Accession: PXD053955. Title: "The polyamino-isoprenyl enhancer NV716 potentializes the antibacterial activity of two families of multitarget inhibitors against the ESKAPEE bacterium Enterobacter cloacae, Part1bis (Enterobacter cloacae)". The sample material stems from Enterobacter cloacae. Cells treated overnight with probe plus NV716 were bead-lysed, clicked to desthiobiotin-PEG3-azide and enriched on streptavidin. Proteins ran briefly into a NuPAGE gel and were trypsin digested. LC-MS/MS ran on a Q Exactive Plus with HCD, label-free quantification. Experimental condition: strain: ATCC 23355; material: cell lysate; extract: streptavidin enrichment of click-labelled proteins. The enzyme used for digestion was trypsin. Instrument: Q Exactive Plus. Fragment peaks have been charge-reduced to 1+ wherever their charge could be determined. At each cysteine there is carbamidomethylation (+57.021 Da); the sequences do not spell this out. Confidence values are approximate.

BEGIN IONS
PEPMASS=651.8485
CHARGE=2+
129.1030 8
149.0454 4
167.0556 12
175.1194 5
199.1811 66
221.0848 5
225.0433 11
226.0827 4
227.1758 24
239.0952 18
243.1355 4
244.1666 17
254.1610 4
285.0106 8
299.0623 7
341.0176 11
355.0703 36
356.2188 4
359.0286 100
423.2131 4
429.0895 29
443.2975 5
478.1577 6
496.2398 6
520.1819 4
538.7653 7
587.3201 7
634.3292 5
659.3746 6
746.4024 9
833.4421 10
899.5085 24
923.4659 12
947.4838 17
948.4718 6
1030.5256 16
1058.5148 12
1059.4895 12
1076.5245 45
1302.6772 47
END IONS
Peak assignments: 244.1666 [y2] | 443.2975 [y4] | 659.3746 [y6] | 746.4024 [y7] | 833.4421 [y8] | 947.4838 [y9] | 1076.5245 [y10] | 538.7653 [y10++] | 227.1758 [b2] | 356.2188 [b3] | 129.1030 [y1-H2O] | 1058.5148 [y10-H2O] | 1059.4895 [y10-NH3] | 199.1811 [a2]
Potential peptides:
- LIENSSSEAKPK, probability 99%
Theoretical neutral mass: 1301.6827 Da | Error: -0.2 ppm | Bond coverage: 7 of 11 | Observed mass: 1301.682 Da | Order not fixed by the main ion series: S7-E8, A9-K10, P11-K12